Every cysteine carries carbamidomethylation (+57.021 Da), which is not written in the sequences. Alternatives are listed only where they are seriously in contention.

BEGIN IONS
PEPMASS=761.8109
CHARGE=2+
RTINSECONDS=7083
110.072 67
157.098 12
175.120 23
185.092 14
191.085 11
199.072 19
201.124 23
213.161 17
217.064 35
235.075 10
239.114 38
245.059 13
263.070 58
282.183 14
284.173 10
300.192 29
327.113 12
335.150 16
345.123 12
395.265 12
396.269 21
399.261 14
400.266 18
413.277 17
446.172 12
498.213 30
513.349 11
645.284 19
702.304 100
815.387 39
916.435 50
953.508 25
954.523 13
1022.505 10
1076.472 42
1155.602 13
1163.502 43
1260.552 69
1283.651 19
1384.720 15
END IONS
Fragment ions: PS-CO internal (157.098), y1 (175.120), PS internal (185.092), b2-CH4SO (199.072), a2 (235.075), b2-H2O (245.059), b2 (263.070), PSC-H2O internal (327.113), y2 (335.150), PSC internal (345.123), PSCT internal (446.172), y3 (498.213), y4 (645.284), y5 (702.304), y6 (815.387), y7 (916.435), y8 (1076.472), y9 (1163.502), y10 (1260.552)
Interpretation: M(ox)DPSCTIGFYCR (very high, 99%)
PTMs: oxidation on M1
Monoisotopic mass: 1521.6051 Da
Explained intensity: 58%
Bond coverage: 10 of 11
Precursor neutral mass: 1521.607 Da

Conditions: Species of origin: Homo sapiens. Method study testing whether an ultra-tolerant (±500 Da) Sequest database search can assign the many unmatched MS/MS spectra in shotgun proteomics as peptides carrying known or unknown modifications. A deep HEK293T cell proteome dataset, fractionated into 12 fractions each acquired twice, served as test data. Experimental condition: strain: HEK293T; material: cells; method: Q Exactive, data-dependent MS/MS. The proteins had been digested by trypsin. The spectra were recorded with HCD fragmentation.